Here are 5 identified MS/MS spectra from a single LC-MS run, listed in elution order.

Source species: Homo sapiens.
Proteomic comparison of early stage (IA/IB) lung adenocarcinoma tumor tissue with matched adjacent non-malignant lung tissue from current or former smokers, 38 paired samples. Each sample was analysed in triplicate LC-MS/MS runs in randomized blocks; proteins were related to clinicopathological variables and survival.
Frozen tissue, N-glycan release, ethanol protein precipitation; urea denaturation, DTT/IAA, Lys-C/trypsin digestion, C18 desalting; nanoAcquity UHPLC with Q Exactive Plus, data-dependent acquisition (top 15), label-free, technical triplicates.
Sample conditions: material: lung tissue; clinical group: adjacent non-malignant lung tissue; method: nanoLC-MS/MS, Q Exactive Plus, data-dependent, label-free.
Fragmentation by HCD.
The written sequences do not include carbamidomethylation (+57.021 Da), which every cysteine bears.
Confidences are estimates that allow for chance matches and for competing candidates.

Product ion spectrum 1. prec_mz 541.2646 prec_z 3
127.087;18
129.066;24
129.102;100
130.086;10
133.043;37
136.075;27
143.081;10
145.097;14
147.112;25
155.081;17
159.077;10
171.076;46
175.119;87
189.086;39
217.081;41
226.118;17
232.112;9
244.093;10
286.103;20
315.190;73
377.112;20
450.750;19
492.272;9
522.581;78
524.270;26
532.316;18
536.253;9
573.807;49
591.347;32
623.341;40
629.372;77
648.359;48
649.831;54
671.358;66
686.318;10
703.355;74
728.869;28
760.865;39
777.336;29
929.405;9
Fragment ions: 175.119 is y1 +R | 532.316 is y4 +QTK | 629.372 is y5 +P | 315.190 is y5++ | 450.750 is y7++ +RD | 524.270 is y8++ +M[Oxidation] | 573.807 is y9++ +V | 623.341 is y10++ +V | 703.355 is y11++ +C | 760.865 is y12++ +D | 217.081 is b2 +TD | 377.112 is b3 +C | 492.272 is y8-CH4SO++ | 671.358 is y11-CH4SO++ | 728.869 is y12-CH4SO++ | 189.086 is a2 | 226.118 is internal PQ | 133.043 is C(cam) immonium
Likeliest peptide: TDCVVM[Oxidation]RDPQTKR [confident]
Source protein: Heterogeneous nuclear ribonucleoprotein A3 (HNRNPA3, P51991)

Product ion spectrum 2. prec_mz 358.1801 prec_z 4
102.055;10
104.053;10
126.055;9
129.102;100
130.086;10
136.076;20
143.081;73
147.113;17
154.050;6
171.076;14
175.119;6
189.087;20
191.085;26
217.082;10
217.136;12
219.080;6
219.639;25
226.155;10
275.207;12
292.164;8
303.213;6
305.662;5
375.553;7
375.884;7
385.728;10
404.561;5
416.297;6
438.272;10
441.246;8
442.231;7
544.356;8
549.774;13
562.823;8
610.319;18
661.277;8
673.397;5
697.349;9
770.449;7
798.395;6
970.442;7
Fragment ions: 147.113 is y1 +K | 275.207 is y2 +K | 438.272 is y3 +Y | 219.639 is y3++ | 610.319 is y5 +GD | 305.662 is y5++ | 697.349 is y6 +S | 798.395 is y7 +T | 970.442 is y9 +GD | 549.774 is y10++ +K | 219.080 is b2 +SM | 129.102 is y1-H2O | 130.086 is y1-NH3 | 191.085 is a2 | 104.053 is M immonium | 136.076 is Y immonium
Likeliest peptide: SMIKGDTSGDYKK [confident]
Source protein: Annexin A5 (ANXA5, P08758)

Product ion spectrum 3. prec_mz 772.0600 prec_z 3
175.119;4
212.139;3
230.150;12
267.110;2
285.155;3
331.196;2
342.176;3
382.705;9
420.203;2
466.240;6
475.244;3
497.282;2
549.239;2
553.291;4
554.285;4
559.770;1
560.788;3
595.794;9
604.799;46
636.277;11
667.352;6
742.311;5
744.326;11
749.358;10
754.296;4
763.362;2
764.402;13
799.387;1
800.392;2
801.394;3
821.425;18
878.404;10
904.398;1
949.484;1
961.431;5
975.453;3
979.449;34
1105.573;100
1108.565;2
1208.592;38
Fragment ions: 175.119 is y1 +R | 420.203 is y3 +MN | 549.239 is y4 +E | 636.277 is y5 +S | 749.358 is y6 +I | 878.404 is y7 +E | 979.449 is y8 +T | 1208.592 is y10 +TK | 604.799 is y10++ | 961.431 is y8-H2O | 212.139 is internal TK-H2O | 230.150 is internal TK | 331.196 is internal TKT
Likeliest peptide: AGKHGDDLRRTKTEISEMNR [probable]
Source protein: Keratin, type II cytoskeletal 8 (KRT8, P05787)

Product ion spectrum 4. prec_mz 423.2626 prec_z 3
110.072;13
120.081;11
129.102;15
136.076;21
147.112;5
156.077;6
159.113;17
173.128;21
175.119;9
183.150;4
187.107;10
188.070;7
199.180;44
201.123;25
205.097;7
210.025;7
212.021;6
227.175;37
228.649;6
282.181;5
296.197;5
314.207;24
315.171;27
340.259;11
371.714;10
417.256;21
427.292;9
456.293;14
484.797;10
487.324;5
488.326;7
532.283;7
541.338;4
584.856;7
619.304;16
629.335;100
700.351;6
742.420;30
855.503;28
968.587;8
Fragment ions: 175.119 is y1 +R | 417.256 is y3 +KN | 532.283 is y4 +D | 629.335 is y5 +P | 315.171 is y5++ | 742.420 is y6 +L | 371.714 is y6++ | 855.503 is y7 +L | 968.587 is y8 +L | 484.797 is y8++ | 541.338 is y9++ +L | 584.856 is y10++ +S | 187.107 is b2 +VS | 282.181 is b3-H2O | 159.113 is a2 | 173.128 is internal SL-CO | 199.180 is internal LL-CO | 201.123 is internal SL | 227.175 is internal LL | 296.197 is internal SLL-H2O | 314.207 is internal SLL | 340.259 is internal LLL | 427.292 is internal SLLL
Likeliest peptide: VSLLLLPDKNR [confident]
Source protein: Extended synaptotagmin-1 (ESYT1, Q9BSJ8)

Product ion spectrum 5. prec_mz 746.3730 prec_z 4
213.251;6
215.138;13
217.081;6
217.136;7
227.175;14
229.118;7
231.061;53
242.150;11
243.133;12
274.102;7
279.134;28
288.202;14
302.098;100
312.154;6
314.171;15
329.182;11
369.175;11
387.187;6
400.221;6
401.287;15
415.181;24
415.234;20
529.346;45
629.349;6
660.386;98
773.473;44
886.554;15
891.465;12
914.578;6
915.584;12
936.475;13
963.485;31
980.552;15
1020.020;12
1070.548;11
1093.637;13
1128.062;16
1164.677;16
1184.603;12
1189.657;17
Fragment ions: 288.202 is y2 +LR | 401.287 is y3 +L | 529.346 is y4 +Q | 660.386 is y5 +M | 773.473 is y6 +I | 886.554 is y7 +L | 1189.657 is y10 +DST | 963.485 is y16++ | 1020.020 is y17++ +L | 1070.548 is y18++ +T | 1128.062 is y19++ +D | 1184.603 is y20++ +L | 231.061 is b2 +DD | 302.098 is b3 +A | 415.181 is b4 +I | 274.102 is a3 | 387.187 is a4 | 215.138 is internal TL | 217.081 is internal DT | 227.175 is internal LI | 229.118 is internal LD | 242.150 is internal QL | 243.133 is internal EL | 314.171 is internal IAE | 329.182 is internal TLN
Likeliest peptide: DDAIAELDTLNEDSYKDSTLIMQLLR [confident]